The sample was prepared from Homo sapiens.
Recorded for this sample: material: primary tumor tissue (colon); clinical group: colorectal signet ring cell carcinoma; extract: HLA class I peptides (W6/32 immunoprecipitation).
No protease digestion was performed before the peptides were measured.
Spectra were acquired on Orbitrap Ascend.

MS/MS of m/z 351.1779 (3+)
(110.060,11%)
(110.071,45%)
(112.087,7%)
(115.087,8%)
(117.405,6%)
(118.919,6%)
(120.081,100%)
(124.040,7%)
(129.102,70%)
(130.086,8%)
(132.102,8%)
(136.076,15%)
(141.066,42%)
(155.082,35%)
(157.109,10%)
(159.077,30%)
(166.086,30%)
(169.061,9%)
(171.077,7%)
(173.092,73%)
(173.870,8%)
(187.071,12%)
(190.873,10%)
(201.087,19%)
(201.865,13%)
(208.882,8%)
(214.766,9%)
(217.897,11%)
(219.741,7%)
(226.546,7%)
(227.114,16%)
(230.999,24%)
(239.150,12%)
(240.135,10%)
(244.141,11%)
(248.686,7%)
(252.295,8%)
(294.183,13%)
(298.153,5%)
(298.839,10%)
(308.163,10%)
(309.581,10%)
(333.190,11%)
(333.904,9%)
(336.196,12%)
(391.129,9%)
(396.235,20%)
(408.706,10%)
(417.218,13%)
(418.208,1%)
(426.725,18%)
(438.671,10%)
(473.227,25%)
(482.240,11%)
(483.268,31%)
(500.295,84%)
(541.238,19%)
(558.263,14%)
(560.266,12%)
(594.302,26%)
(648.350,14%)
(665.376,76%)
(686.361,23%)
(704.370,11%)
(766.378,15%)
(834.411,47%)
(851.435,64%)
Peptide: AEGESRQKF
Confidence: fairly high, 95%
Molecular formula: C44H70N14O16
Theoretical neutral mass: 1050.5094 Da
Matched intensity: 41%
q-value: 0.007
Source protein: Ubinuclein-1 (UBN1, Q9NPG3)
Residues: 375-383
Observed mass: 1050.512 Da
Stretches of unproven order: A1-E2, G3-E4, S5-Q7
Assignments:
* 112.087 = immonium R-NH3
* 120.081 = immonium F
* 166.086 = y1
* 173.092 = a2
* 201.087 = b2
* 294.183 = y2
* 333.190 = y5²⁺
* 417.218 = y7-H2O²⁺
* 500.295 = SRQK internal
* 648.350 = y5-NH3
* 665.376 = y5
* 834.411 = y7-NH3
* 851.435 = y7